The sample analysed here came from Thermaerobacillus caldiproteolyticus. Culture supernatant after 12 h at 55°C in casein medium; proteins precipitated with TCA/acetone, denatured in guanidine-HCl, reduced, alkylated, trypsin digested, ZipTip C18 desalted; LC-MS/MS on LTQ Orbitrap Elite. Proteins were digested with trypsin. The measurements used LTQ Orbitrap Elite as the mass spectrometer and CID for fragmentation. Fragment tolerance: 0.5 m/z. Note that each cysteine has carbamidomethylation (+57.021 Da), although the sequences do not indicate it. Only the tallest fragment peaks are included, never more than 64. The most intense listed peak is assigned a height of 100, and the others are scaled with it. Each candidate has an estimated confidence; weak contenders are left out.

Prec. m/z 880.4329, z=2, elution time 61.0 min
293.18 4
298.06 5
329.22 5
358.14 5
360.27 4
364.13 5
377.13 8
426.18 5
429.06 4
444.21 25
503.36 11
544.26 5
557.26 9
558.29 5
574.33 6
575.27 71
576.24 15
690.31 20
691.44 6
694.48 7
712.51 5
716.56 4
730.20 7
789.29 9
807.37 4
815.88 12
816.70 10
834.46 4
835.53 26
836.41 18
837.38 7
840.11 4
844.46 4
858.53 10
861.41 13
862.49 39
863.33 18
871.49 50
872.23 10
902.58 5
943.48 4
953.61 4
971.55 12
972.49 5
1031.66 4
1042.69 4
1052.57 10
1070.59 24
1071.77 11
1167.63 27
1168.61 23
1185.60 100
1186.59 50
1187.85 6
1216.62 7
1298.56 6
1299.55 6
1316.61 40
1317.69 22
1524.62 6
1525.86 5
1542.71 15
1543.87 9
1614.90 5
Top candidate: EREESVQLVDMPEAK, 99%
Calculated monoisotopic mass: 1758.8458 Da
Error: +3.1 ppm
Cleavages seen: 9 of 14
Protein: Isoleucine--tRNA ligase (ileS, A0A7V9Z528)
Residues: 775-789
Measured neutral mass: 1758.851 Da
Peaks accounted for:
  329.22 y3-H2O
  426.18 y4-H2O
  444.21 y4
  544.26 b4
  557.26 y5-H2O
  575.27 y5
  576.24 y5 13C
  690.31 y6
  691.44 y6 13C
  730.20 b6
  789.29 y7
  815.88 y14²⁺
  858.53 b7
  871.49 precursor-H2O²⁺
  872.23 precursor-NH3²⁺
  902.58 y8
  943.48 a8
  953.61 b8-H2O
  971.55 b8
  972.49 b8 13C
  1052.57 b9-H2O
  1070.59 b9
  1071.77 b9 13C
  1167.63 b10-H2O
  1168.61 b10-H2O 13C
  1185.60 b10
  1186.59 b10 13C
  1216.62 y11
  1298.56 b11-H2O
  1299.55 b11-NH3
  1316.61 b11
  1317.69 b11 13C
  1524.62 b13-H2O
  1542.71 b13
  1543.87 b13 13C